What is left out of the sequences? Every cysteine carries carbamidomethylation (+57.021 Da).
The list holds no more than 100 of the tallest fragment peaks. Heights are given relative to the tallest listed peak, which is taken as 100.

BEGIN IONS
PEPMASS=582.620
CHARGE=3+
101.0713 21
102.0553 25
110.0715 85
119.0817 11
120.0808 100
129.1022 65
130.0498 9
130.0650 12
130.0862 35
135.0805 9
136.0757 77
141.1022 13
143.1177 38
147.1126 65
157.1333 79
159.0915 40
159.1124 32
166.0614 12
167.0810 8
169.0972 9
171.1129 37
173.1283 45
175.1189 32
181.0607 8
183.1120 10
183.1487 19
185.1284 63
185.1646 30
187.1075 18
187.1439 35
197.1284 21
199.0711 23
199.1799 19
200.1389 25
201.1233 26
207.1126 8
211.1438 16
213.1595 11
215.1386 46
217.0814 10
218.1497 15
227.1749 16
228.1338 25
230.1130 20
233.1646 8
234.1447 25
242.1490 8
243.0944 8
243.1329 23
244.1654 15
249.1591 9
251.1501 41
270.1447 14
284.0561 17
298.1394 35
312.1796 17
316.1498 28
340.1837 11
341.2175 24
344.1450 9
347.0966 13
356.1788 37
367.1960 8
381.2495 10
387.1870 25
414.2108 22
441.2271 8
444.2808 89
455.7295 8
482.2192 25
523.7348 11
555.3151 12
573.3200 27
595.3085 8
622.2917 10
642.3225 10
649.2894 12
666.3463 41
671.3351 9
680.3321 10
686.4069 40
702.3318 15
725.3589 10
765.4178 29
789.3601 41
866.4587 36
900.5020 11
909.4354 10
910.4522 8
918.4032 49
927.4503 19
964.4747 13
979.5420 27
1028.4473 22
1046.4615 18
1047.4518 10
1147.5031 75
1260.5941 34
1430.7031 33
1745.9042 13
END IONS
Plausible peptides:
1. [Acetyl]-SSVAVLTQESFNEHR | confident, 99%
Elemental formula: C74H116N22O27; Share of listed intensity explained: 29%; Bonds covered: 12 of 14; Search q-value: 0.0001; Protein: Vigilin (hdlbpa, A0A8M2BDG6); Residues: 2-16; Protein's organism: Danio rerio
Peak annotations: imm(F) (120.0808), imm(H) (110.0715), y9+ (1147.5031), y7+ (918.4032), y6+ (789.3601), b3-H2O+ (298.1394), y10+ (1260.5941), y12+ (1430.7031), y1+ (175.1189), b3+ (316.1498), a1+ (102.0553), b4+ (387.1870), b2-H2O+ (199.0711), y8-H2O+ (1028.4473), imm(Q) (101.0713), y8+ (1046.4615), y2+ (312.1796), y5+ (702.3318), y8++ (523.7348), y10-NH3++ (622.2917), y11++ (680.3321), b2+ (217.0814), b1+ (130.0498), y11-H2O++ (671.3351)

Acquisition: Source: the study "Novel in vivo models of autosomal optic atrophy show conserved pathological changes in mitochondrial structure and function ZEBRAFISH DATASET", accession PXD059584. Organism of origin: Danio rerio. Sample details: material: larval heads. Protease for the digest: trypsin. The measurements were made on Q Exactive. The peak lists were processed by MaxQuant, which moves fragments of known charge to their 1+ m/z.